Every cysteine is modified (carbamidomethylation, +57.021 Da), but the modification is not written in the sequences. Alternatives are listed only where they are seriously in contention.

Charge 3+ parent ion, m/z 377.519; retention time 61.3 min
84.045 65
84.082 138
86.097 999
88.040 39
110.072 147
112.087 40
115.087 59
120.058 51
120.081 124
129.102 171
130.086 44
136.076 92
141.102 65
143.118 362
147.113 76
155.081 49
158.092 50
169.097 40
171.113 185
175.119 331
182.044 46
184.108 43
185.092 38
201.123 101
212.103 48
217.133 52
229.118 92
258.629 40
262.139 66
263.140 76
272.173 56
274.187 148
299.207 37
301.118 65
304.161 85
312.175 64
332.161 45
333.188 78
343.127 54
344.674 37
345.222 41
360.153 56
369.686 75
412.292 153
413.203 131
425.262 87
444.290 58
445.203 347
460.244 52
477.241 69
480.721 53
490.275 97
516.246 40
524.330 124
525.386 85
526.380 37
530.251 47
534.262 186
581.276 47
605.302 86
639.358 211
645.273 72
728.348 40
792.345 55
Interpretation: VAAPFDHM[Oxidation]AR 0.95
Formula: C49H75N15O14S; Calculated mass: 1129.5339 Da; Neutral mass: 1129.535 Da; Order taken from the database: V1-A2, M8-A9
Matched peaks: a2 143.118, y7++ 445.203, y1 175.119, b2 171.113, imm(H) 110.072, y7-CH4SO++ 413.203, imm(F) 120.081, b7++ 369.686, y5 645.273, internal PFD 360.153, y6 792.345, y8++ 480.721, y1-NH3 158.092, y4 530.251, y5-CH4SO 581.276, imm(R-NH3) 112.087, y6-CH4SO 728.348, imm(D) 88.040

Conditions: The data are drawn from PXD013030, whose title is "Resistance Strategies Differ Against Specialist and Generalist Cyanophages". Conditions of this sample: organism: Synechococcus; treatment: uninfected. Peptides were generated by digestion with trypsin. The fragmentation method was HCD, and the measurements were made on Q Exactive.